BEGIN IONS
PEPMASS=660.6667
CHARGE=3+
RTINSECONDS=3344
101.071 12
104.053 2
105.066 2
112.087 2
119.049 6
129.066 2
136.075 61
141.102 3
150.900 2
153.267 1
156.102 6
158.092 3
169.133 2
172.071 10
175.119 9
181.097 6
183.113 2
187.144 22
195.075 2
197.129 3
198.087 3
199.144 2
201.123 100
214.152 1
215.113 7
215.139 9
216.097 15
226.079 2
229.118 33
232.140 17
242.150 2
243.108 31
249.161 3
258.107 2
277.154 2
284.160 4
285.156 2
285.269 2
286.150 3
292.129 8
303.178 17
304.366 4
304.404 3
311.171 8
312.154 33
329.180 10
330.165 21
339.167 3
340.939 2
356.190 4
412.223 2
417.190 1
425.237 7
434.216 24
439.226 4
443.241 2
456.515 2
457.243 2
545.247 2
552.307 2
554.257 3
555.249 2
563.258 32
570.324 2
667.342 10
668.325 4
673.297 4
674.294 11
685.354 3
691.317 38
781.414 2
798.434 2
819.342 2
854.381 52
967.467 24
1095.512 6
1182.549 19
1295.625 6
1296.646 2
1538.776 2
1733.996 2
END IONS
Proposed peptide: DITINGAISQLYQEMAGR
Chance of being right: 0.99
Molecular formula: C84H138N24O29S; Calculated mass: 1978.9782 Da; Explained intensity: 89%; Backbone bonds with an ion: 13 of 17; Observed mass: 1978.978 Da; Residues the ladder does not order: D1-I2, I4-A7
Fragment matches: 101.071 imm. Q, 104.053 imm. M, 112.087 imm. R-NH3, 129.066 int(GA), 136.075 imm. Y, 158.092 y1-NH3, 172.071 int(NG), 175.119 y1, 187.144 int(IT-CO), 197.129 int(IT-H2O), 198.087 int(SQ-H2O), 201.123 a2, 215.113 y2-NH3, 215.139 int(IT), 216.097 int(SQ), 229.118 b2, 232.140 y2, 242.150 int(QL), 243.108 int(NGA), 249.161 int(LY-CO), 258.107 int(QE), 277.154 int(LY), 285.156 int(ING), 286.150 y3-NH3, 292.129 int(YQ), 303.178 y3, 311.171 int(TIN-H2O), 312.154 b3-H2O, 329.180 int(TIN), 330.165 b3, 356.190 int(INGA), 417.190 y4-NH3, 425.237 b4-H2O, 434.216 y4, 545.247 y5-H2O, 563.258 y5, 667.342 b7-H2O, 668.325 b7-NH3, 674.294 y6-NH3, 685.354 b7, 691.317 y6, 781.414 b8-NH3, 798.434 b8, 854.381 y7, 967.467 y8, 1095.512 y9, 1182.549 y10, 1295.625 y11

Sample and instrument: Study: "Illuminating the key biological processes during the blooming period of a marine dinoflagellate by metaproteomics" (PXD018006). The biological source of the sample is Prorocentrum donghaiense. The sample: material: cells (field phytoplankton); setting: coastal sea, dinoflagellate bloom area; extract: tryptic peptides, high-pH reversed-phase fraction. The enzyme used for digestion was trypsin. The fragmentation method was HCD, and the measurements were made on Q Exactive HF.